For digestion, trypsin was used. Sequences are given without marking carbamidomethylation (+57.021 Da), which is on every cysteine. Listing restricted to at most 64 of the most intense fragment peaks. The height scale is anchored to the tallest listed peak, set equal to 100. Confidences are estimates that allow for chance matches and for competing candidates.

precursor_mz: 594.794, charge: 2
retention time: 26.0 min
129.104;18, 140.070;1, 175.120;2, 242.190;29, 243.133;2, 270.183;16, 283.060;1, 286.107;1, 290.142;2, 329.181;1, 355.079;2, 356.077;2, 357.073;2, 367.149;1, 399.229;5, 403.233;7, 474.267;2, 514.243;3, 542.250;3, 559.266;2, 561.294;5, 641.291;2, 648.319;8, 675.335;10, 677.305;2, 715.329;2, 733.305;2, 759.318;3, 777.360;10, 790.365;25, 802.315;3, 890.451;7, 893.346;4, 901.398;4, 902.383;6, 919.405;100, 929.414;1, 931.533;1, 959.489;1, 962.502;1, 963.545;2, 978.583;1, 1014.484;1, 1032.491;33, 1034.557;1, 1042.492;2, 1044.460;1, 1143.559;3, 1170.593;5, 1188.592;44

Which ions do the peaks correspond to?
[(175.120, "y1"), (243.133, "IE internal"), (399.229, "b3"), (675.335, "y5"), (790.365, "y6"), (901.398, "y7-H2O"), (902.383, "y7-NH3"), (919.405, "y7"), (1014.484, "b8"), (1032.491, "y8"), (1188.592, "precursor")]

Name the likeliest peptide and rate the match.
RIEDLEEER [99%]

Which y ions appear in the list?
y1, y5, y6, y7 and y8.

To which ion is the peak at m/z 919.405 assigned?
Ion y7 is the peak at m/z 919.405: the last 7 residues (EDLEEER), charge 1+.